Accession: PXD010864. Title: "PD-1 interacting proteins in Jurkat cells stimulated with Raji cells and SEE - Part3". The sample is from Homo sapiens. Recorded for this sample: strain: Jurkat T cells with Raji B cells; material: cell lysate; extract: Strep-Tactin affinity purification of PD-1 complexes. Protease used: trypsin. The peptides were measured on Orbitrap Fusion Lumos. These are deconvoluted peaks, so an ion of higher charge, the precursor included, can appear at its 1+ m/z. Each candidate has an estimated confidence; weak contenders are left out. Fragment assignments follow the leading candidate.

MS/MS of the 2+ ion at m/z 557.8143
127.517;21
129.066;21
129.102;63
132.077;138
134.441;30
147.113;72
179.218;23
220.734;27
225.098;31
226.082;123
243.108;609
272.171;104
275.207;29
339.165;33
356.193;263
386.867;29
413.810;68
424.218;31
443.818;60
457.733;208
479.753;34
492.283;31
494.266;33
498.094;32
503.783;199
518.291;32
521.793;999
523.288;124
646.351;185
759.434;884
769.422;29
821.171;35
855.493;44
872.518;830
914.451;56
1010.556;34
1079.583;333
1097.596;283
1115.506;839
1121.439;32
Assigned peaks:
* 759.434 = y6
* 872.518 = y7
* 243.108 = b2
* 356.193 = b3
* 646.351 = y5
* 226.082 = b2-NH3
* 147.113 = y1
* 129.102 = y1-H2O
* 855.493 = y7-NH3
* 339.165 = b3-NH3
* 518.291 = y4
* 492.283 = y8-NH3^2
* 225.098 = b2-H2O
* 275.207 = y2
Assignment: NQILQNEKK, 0.99
PTMs: none; Share of listed intensity explained: 46%; Bond coverage: 6 of 8; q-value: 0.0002; Source protein: Myosin-10 (MYH10, P35580); Organism: Homo sapiens; Neutral mass: 1113.614 Da; Stretches of unproven order: N1-Q2, N6-E7